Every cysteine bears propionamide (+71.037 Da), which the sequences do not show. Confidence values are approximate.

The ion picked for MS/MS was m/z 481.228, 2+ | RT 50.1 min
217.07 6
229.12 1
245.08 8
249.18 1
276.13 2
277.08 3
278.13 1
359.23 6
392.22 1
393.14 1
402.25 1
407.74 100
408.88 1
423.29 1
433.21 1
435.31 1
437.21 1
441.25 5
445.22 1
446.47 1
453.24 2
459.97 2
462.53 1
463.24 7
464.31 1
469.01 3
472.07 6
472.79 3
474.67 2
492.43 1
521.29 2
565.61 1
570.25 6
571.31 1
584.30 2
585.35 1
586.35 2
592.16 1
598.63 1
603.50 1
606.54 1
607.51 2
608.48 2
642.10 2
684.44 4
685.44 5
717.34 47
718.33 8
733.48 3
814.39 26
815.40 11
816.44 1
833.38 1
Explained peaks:
- 217.07: a2
- 245.08: b2
- 359.23: y5++
- 407.74: y6++
- 441.25: y3
- 570.25: y4
- 571.31: y4 isotope
- 684.44: b5
- 717.34: y5
- 718.33: y5 isotope
- 814.39: y6
- 815.40: b6
- 816.44: b6 isotope
Proposed sequence: FPFEYMK
Confidence: very strong
Alternative assignments: none close
Matched intensity: 75%
Bonds covered: 6 of 6
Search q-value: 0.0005
Neutral mass: 960.441 Da
Order not shown by the fragments: none

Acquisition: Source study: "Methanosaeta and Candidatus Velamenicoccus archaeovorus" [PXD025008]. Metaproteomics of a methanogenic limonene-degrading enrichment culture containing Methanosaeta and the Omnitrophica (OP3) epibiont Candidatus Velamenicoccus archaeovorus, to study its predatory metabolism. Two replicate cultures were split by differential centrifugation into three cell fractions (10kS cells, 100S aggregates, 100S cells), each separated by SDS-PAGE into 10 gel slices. The sample: run type: fraction series; organism: Methanosaeta and Candidatus Velamenicoccus archaeovorus (enrichment culture); material: cells; medium: methanogenic medium with limonene as carbon source; extract: 10 000 S pellet (10kS cells); fraction: gel slice 10. Proteins were proteolysed with trypsin. Instrument = LTQ Orbitrap Velos; fragmentation = CID. The fragment scans are low resolution (about ±0.5 m/z).